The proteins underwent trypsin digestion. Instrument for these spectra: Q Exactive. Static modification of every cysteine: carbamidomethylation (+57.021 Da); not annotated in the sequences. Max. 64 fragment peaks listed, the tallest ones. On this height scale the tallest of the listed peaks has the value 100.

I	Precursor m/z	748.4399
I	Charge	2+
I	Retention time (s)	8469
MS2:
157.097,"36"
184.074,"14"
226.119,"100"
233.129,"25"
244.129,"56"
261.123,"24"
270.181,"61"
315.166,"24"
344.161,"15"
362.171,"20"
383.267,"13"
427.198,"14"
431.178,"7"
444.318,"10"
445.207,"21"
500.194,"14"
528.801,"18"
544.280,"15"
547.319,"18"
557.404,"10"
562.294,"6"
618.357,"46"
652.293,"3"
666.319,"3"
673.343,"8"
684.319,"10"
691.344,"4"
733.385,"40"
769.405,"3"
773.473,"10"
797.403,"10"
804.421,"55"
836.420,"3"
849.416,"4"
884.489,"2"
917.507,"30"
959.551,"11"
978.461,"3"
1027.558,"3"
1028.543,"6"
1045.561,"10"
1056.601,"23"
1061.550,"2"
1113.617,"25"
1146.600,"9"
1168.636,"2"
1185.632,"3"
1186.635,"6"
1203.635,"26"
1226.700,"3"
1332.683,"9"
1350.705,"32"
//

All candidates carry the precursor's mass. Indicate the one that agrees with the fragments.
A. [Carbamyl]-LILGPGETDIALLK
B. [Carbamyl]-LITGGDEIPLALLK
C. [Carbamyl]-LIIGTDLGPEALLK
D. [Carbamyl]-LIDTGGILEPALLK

(A)

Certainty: 90%
Ions assigned:
b(2): 270.181
b(1): 157.097
y(11): 1113.617
y(10): 1056.601
y(10)++: 528.801
b(3): 383.267
y(9): 959.551
y(7): 773.473
y(5): 557.404
y(4): 444.318
y(12): 1226.700